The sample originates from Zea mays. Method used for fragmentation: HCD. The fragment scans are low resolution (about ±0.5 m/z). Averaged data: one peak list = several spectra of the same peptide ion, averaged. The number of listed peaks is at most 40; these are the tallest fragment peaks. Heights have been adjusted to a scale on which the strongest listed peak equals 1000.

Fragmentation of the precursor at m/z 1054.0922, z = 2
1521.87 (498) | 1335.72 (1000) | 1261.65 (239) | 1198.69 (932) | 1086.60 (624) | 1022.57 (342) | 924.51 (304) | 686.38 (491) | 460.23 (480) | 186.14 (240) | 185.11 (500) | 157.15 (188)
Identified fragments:
686.38 y6
1198.69 y11
1335.72 y12
924.51 y17++
1022.57 b9
157.15 y1-H2O
460.23 a4
Rank 1: FINIVNAHLANTIGNLLNR, probability 90%
PTMs: none | Elemental formula: C94H155N29O26 | Monoisotopic mass: 2106.1698 Da | Bond coverage: 5 of 18